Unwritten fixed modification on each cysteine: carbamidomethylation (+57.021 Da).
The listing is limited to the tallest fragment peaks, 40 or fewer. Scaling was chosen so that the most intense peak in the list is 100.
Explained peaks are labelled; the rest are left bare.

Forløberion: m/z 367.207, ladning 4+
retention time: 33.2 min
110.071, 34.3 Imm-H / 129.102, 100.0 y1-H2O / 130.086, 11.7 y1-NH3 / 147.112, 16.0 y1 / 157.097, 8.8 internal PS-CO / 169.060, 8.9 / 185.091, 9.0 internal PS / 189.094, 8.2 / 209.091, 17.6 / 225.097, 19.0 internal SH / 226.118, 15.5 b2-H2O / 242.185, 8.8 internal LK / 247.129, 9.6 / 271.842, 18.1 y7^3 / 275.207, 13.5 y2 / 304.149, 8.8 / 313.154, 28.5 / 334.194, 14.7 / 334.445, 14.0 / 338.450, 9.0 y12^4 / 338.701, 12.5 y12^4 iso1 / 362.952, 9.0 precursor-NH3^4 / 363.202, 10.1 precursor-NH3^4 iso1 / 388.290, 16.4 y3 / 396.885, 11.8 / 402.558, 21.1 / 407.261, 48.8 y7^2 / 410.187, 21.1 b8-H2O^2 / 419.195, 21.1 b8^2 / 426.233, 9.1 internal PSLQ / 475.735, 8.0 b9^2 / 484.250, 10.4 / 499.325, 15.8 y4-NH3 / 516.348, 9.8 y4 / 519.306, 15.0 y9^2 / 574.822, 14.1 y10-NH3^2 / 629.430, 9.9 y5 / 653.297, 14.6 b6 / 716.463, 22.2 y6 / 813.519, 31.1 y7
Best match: DKGQSHPSLQLKK, 99%
PTMs: none; Formula: C63H108N20O20; Cleavages seen: 9 of 12; Species: Homo sapiens; Precursor neutral mass: 1464.799 Da

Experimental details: Sample from Homo sapiens. Enzymatic digestion was performed using trypsin. Fragmented by HCD.